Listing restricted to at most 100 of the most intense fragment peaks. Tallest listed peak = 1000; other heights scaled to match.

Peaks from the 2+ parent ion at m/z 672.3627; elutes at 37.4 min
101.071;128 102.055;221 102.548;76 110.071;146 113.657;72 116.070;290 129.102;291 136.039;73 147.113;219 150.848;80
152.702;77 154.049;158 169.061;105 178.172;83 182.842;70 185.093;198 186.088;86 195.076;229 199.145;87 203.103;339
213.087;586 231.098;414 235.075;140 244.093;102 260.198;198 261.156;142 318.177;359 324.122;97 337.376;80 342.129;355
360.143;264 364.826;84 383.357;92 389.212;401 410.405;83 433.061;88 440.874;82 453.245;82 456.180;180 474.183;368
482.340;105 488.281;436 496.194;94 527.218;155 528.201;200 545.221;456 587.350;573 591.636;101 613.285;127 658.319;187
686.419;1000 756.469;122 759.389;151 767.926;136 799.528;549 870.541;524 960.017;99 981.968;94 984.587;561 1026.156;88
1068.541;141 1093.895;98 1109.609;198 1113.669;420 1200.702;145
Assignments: y7 = 686.419 | b2-18 = 213.087 | y6 = 587.350 | y10 = 984.587 | y9 = 870.541 | b5 = 545.221 | y5 = 488.281 | b2 = 231.098 | y4 = 389.212 | b4 = 474.183 | y3 = 318.177 | b3-18 = 342.129 | a2 = 203.103 | y1-18 = 129.102 | a1 = 116.070 | b3 = 360.143 | immonium E = 102.055 | y1 = 147.113 | y2 = 261.156 | int(EN) = 244.093 | int(VV) = 199.145 | int(NA) = 186.088
Putative peptide: (ac)-TSENAIVVVAGNK
Assignment confidence: near certain, 99%
Calculated monoisotopic mass: 1342.7092 Da
Protein's organism: Homo sapiens
Stretches of unproven order: T1-S2

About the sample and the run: Sample: Homo sapiens. Peptides were generated by digestion with trypsin. The fragmentation method was HCD.